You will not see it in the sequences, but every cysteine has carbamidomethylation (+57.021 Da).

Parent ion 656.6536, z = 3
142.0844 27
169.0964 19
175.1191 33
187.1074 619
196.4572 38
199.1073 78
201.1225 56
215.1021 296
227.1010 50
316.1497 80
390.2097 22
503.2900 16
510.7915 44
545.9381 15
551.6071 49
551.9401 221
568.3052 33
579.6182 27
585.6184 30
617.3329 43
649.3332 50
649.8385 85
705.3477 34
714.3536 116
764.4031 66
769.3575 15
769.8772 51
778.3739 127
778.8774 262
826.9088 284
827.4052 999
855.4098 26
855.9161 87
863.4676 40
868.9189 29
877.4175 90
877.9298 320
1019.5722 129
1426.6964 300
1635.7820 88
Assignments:
m/z 187.1074: a2
m/z 1426.6964: y11
m/z 215.1021: b2
m/z 826.9088: y13 2+
m/z 1019.5722: y8
m/z 778.3739: y12 2+
m/z 877.4175: y14 2+
m/z 1635.7820: y13-NH3
m/z 316.1497: b3
m/z 199.1073: int(TP)
m/z 764.4031: y6
m/z 201.1225: int(VT)
m/z 769.8772: y12-NH3 2+
m/z 227.1010: int(PE)
m/z 649.3332: y10 2+
m/z 551.6071: y13 3+
m/z 617.3329: y5
m/z 863.4676: y7
m/z 705.3477: y11-NH3 2+
m/z 175.1191: y1
m/z 868.9189: y14-NH3 2+
m/z 390.2097: y3
m/z 503.2900: y4
Rank 1: DVTPEEYDRVFNINTR (prob. 99%)
PTMs: none | Chemical formula: C85H130N24O30 | Monoisotopic mass: 1966.9385 Da | Error: +0.3 ppm | Share of listed intensity explained: 53% | Bond coverage: 12 of 15 | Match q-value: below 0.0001

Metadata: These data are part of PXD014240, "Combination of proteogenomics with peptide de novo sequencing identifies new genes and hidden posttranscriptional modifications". This one is from Sordaria macrospora. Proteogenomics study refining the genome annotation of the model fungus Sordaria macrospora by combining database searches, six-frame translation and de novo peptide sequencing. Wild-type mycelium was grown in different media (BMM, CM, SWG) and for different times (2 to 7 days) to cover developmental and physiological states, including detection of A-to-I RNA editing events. Conditions of this sample: strain: R19027 (wild type); genotype: wild type; genome: PRJNA391581; material: mycelium; time: 7 days; medium: BMM liquid medium; method: trypsin digestion, pH 8. Protease used: trypsin.